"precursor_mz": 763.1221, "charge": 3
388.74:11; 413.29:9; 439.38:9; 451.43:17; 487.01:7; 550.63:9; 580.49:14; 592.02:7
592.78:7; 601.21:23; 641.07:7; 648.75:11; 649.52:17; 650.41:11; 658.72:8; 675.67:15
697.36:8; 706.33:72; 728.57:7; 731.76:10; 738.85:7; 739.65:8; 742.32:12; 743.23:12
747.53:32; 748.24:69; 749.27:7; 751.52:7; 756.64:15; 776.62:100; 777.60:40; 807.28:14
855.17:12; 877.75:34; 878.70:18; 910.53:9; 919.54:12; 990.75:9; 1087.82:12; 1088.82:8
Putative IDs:
* NK(+304.21)QPVTDPLLTPVEK(+304.21)	very high
Mods: a TMTpro tag on K2 and a TMTpro tag on K15; Monoisotopic mass: 2286.3444 Da; Precursor mass error: +0.0 ppm; Explained intensity: 62%; Cleavages seen: 8 of 14; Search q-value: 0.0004; Source protein: U3 small nucleolar RNA-associated protein 14 homolog A (UTP14A, Q9BVJ6)
Assigned peaks:
388.74:11 (none); 413.29:9 (none); 439.38:9 (y5++); 451.43:17 (y1); 487.01:7 (none); 550.63:9 (none); 580.49:14 (y2); 592.02:7 (y8-H2O++)
592.78:7 (none); 601.21:23 (y8++); 641.07:7 (none); 648.75:11 (none); 649.52:17 (b9++ or y9-H2O++); 650.41:11 (none); 658.72:8 (y9++); 675.67:15 (b3)
697.36:8 (none); 706.33:72 (b10++); 728.57:7 (none); 731.76:10 (none); 738.85:7 (none); 739.65:8 (none); 742.32:12 (none); 743.23:12 (none)
747.53:32 (b11-H2O++); 748.24:69 (none); 749.27:7 (none); 751.52:7 (none); 756.64:15 (b11++); 776.62:100 (y4); 777.60:40 (y4 isotope); 807.28:14 (y12++)
855.17:12 (none); 877.75:34 (y5); 878.70:18 (y5 isotope); 910.53:9 (none); 919.54:12 (none); 990.75:9 (y6); 1087.82:12 (none); 1088.82:8 (none)

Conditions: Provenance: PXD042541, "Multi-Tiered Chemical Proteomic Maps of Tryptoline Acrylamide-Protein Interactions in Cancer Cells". The biological material was derived from Homo sapiens. Sample conditions: strain: Ramos; material: cells. Digestion protease: trypsin. Which fragmentation method? CID. Fragment m/z values are accurate only to about 0.5.